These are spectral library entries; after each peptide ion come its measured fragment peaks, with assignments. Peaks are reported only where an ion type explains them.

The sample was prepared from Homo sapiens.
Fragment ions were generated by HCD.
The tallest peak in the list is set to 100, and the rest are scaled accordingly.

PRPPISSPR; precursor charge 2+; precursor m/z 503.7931
158.092 2 "y1-NH3"; 175.119 6 "y1";
195.113 15 "int(PP)"; 237.135 8 "b2-NH3";
254.161 74 "b2"; 255.141 8 "y2-NH3";
272.172 3 "y2"; 328.689 4 "y6(2+)";
359.203 2 "y3"; 377.216 22 "y7(2+)";
446.238 3 "y4"; 446.753 3 "y8-NH3(2+)";
455.266 6 "y8(2+)"; 482.260 2 "int(PPISS)";
494.789 7 "parent-H2O(2+)"; 495.284 13 "parent-NH3(2+)";
559.322 1 "y5"; 561.348 3 "b5";
648.380 3 "b6"; 656.375 7 "y6";
707.417 4 "a7"; 717.406 4 "b7-H2O";
735.415 9 "b7"; 736.407 9 "y7-NH3";
753.425 100 "y7"
Probability correct: 0.99

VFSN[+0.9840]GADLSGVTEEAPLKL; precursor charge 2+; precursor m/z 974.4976
120.081 78 "Imm-F"; 219.149 71 "a2";
247.143 20 "b2"; 260.196 38 "y2";
339.238 13 "int(PLK)"; 470.333 91 "y4";
541.368 21 "y5"; 670.413 13 "y6";
851.421 58 "y17(2+)"; 900.496 58 "y8";
965.493 12 "parent-H2O(2+)"; 1056.578 55 "y10";
1143.629 100 "y11"; 1256.698 22 "y12";
1371.716 51 "y13"; 1478.667 14 "b15";
1701.843 42 "y17"
Probability correct: 0.99

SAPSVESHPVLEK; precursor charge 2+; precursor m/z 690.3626
129.102 12 "y1-H2O"; 130.085 3 "y1-NH3";
131.081 15 "a2"; 147.112 11 "y1";
157.097 10 "int(PS-CO)"; 159.076 9 "b2";
167.081 5 "int(PS-H2O)"; 185.091 13 "int(PS)";
258.144 10 "y2-H2O"; 276.156 5 "y2";
325.151 2 "b4-H2O"; 389.241 3 "y3";
413.201 3 "int(PSVE)"; 519.280 3 "y9(2+)";
562.798 11 "y10(2+)"; 585.363 21 "y5";
602.330 3 "y11-H2O(2+)"; 602.822 9 "y11-NH3(2+)";
611.325 95 "y11(2+)"; 611.826 100 "y11(2+) iso1";
637.295 4 "int(PSVESH)"; 722.415 4 "y6";
809.438 15 "y7"; 938.484 17 "y8";
1037.560 5 "y9"; 1124.586 20 "y10";
1221.653 8 "y11"
Probability correct: 0.99